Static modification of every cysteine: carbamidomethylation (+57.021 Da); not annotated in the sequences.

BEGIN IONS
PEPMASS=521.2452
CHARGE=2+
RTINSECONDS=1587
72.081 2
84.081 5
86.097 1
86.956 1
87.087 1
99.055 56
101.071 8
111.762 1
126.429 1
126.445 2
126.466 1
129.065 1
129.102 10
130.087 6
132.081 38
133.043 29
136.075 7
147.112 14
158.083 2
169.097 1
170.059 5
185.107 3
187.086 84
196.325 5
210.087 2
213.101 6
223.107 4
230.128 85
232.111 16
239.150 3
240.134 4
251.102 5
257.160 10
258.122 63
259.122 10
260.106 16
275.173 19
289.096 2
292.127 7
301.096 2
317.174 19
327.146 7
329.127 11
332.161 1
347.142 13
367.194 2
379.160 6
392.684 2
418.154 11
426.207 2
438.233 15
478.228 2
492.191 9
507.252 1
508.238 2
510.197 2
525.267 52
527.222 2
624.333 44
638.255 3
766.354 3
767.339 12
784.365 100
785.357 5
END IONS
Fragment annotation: 147.112 y1, 275.173 y2, 438.233 y3, 525.267 y4, 624.333 y5, 784.365 y6, 392.684 y6 2+, 258.122 b2, 418.154 b3, 129.102 y1-H2O, 130.087 y1-NH3, 257.160 y2-H2O, 507.252 y4-H2O, 508.238 y4-NH3, 766.354 y6-H2O, 767.339 y6-NH3, 230.128 a2, 223.107 internal SY-CO, 232.111 internal CV-CO, 251.102 internal SY, 260.106 internal CV, 292.127 internal YQ, 379.160 internal SYQ, 478.228 internal VSYQ, 510.197 internal CVSY, 72.081 Imm-V, 84.081 Imm-K-NH3, 101.071 Imm-Q, 133.043 Imm-C(cam), 136.075 Imm-Y
Candidate: AWCVSYQK
Estimated probability: 0.99
Mods: only the fixed ones | Chemical formula: C47H68N12O13S | Calculated mass: 1040.4750 Da | Error: +0.9 ppm | Matched intensity: 65% | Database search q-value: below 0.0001 | Source protein: Coatomer subunit beta' (SMACR_03013, A0A8S8ZFS9) | Species: Sordaria macrospora | Neutral mass: 1040.476 Da | Stretches of unproven order: A1-W2

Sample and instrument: Origin (species): Sordaria macrospora. Experimental condition: strain: R19027 (wild type); genotype: wild type; genome: PRJNA391581; material: mycelium; time: 7 days; medium: BMM liquid medium; method: trypsin digestion, pH 8. Proteins were digested with trypsin.